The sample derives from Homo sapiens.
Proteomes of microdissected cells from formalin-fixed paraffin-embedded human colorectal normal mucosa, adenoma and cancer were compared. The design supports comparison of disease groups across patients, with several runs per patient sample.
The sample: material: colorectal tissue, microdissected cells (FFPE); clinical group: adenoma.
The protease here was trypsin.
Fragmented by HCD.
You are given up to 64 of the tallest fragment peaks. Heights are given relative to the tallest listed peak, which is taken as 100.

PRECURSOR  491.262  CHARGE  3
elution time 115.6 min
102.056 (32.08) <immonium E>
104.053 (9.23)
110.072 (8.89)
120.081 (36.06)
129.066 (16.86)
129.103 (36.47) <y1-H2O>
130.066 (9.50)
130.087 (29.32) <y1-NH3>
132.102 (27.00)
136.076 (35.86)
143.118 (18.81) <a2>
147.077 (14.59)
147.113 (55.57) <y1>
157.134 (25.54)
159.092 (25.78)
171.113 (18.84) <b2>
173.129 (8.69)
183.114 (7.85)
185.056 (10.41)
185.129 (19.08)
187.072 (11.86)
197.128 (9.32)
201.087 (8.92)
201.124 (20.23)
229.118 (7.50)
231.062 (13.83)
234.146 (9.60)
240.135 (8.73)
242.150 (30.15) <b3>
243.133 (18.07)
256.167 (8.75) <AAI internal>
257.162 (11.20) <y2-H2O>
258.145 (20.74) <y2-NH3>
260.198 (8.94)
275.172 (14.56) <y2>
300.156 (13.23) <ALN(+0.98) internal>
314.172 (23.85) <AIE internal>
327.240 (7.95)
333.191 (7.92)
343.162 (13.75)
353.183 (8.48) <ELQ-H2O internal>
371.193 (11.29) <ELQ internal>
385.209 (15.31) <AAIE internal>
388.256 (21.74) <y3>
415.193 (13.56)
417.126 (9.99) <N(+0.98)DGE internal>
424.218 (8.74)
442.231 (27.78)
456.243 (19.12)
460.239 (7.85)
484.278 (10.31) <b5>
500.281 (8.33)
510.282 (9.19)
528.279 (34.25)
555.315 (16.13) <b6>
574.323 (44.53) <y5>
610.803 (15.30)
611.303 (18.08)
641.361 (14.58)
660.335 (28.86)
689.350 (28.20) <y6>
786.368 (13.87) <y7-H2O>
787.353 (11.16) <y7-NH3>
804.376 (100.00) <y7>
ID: VAAIEALN(+0.98)DGELQK [confident, 98%]
Modifications: deamidation on N8 | Molecular formula: C63H106N16O24 | Calculated mass: 1470.7566 Da | Intensity explained: 50% | Cleavages seen: 10 of 13 | Order not fixed by the main ion series: V1-A2, I4-E5, G10-E11